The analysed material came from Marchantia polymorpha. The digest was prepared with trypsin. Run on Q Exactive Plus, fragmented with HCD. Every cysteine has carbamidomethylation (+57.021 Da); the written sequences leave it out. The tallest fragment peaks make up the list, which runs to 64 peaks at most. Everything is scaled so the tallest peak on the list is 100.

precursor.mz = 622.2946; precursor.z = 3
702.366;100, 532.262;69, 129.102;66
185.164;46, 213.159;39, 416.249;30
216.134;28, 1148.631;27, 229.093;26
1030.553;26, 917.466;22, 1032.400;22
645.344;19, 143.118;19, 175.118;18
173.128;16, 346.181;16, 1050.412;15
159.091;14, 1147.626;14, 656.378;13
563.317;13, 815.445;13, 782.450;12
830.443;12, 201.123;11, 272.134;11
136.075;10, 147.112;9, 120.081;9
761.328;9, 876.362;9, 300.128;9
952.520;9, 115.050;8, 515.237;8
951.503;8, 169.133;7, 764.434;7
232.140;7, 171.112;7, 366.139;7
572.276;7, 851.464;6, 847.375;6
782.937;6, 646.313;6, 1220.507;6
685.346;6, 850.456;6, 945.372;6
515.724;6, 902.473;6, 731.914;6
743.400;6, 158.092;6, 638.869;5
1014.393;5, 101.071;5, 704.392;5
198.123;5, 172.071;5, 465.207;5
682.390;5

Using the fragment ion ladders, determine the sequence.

For the precursor at m/z 622.2946 in charge state 3+, the neutral mass is 1863.862 Da.

y series read C-terminus first; origin at water plus a proton (19.018):
y1 175.118: +156.100 = R
y2 232.140: +57.022 = G
y3 346.181: +114.041 = N
y4 532.262: +186.081 = W
y5 645.344: +113.082 = L/I
y6 702.366: +57.022 = G
y7 815.445: +113.079 = L/I
y8 902.473: +87.028 = S
How far from the last y ion to MH+? 962.40 = a gap of unknown composition

b series from the N-terminal end, starting value H+ (1.007):
b? 646.313: +645.306 = a gap of unknown composition
b? 761.328: +115.015 = D
b? 876.362: +115.034 = D
b? 1050.412: +174.050 = tentatively S + S
b? 1220.507: +170.095 = possibly A + V, or G + L/I

From b 876.362, y 902.473 and the neutral mass: 87.04 = S

The steps fix {645.306}DDSSLGLWNGR, where a mass stands for residues that they leave open. I and L are not distinguished.

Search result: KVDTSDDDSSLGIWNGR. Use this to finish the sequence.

KVDTSD weighs 645.297, for the gap of 645.306.
The whole peptide comes to 1863.860 Da, against 1863.862 measured.

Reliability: 99%
Fragment matches: y6+ 702.366; y4+ 532.262; b10-H2O+ 1032.400; y5+ 645.344; y1+ 175.118; y3+ 346.181; b10+ 1050.412; W immonium 159.091; y7+ 815.445; b7+ 761.328; b8+ 876.362; y4-NH3+ 515.237; y2+ 232.140; b6+ 646.313; b12+ 1220.507; y6-NH3+ 685.346; b9-H2O+ 945.372; y8+ 902.473; y1-NH3+ 158.092
Apparently also in the isolation window: GGNATVSKPVTSSLFPTAK/3 at m/z 621.34, with b2+ 115.050; y1+ 147.112; b3+ 229.093; b4+ 300.128; y4+ 416.249; y5+ 563.317; y9+ 951.503; y11+ 1147.626